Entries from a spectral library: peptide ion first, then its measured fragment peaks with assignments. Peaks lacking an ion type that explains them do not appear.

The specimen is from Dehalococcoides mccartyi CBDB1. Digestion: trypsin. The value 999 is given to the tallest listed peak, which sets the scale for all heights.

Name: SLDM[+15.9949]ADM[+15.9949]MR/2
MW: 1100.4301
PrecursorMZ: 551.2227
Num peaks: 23
173.129 999 a2
175.119 109 y1
201.124 252 b2
219.080 44 internal M[+15.9949]A
263.069 65 internal DM[+15.9949]
306.158 39 y2
316.151 360 b3
393.652 32 y6++
419.165 72 y7-CH4SO++
451.165 109 y7++
453.196 52 y3
463.186 24 b4
504.226 28 y4-CH4SO
507.706 28 y8++
519.224 99 prec-CH4SO++
568.223 141 y4
575.262 48 y5-CH4SO
639.260 252 y5
722.298 124 y6-CH4SO
786.295 246 y6
837.324 441 y7-CH4SO
883.312 40 y7-H2O
901.323 699 y7
Assignment confidence: 85%
Next best: SLDM[+15.9949]ADMM[+15.9949]R (10%)